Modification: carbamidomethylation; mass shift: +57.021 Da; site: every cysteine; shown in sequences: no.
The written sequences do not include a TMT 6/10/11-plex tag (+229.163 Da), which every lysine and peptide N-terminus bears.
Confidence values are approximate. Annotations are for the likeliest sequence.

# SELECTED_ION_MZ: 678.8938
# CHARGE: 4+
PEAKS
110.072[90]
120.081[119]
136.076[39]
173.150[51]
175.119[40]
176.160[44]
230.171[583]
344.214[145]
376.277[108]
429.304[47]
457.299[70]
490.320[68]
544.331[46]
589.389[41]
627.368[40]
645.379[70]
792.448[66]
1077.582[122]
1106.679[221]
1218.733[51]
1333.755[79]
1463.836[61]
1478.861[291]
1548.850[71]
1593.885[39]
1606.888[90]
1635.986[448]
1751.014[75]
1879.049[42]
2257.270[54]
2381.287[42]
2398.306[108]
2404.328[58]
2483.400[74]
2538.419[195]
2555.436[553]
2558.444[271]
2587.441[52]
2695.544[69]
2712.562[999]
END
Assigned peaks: 376.277 (y1) | 490.320 (y2) | 589.389 (y3) | 1106.679 (y5) | 1635.986 (y8) | 1751.014 (y9) | 344.214 (b1) | 457.299 (b2) | 544.331 (b3) | 645.379 (b4) | 792.448 (b5) | 1077.582 (b8) | 1606.888 (b11) | 627.368 (b4-H2O) | 429.304 (a2) | 2712.562 (precursor) | 120.081 (Imm-F) | 230.171 (whole tag)
Peptide call: NLSTFAVDGKDCKVNK - 0.99
Chemical formula: C108[13C]16H206N26[15N]4O34S | Monoisotopic mass: 2711.5452 Da | Matched intensity: 59% | Bond coverage: 11 of 15 | Source protein: Glutamine amidotransferase-like class 1 domain-containing protein 3, mitochondrial (GATD3, P0DPI2) | Location: 142-157 | Species: Homo sapiens | Precursor neutral mass: 2711.546 Da | Order not shown by the fragments: A6-V7, G9-D11, C12-K13

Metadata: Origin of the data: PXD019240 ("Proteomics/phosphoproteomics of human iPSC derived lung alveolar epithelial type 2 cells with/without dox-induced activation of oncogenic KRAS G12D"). Species of origin: Homo sapiens. Sample conditions: strain: iPSC line with NKX2-1 GFP and SFTPC tdTomato reporters; material: iPSC-derived alveolar epithelial type 2 cells; genotype: doxycycline-inducible KRAS G12D in AAVS1; extract: whole proteome; tmt mix: doxycycline vs vehicle. The digestion used trypsin. What were the spectra measured on? Q Exactive HF-X. The peak lists were processed by MaxQuant, which moves fragments of known charge to their 1+ m/z.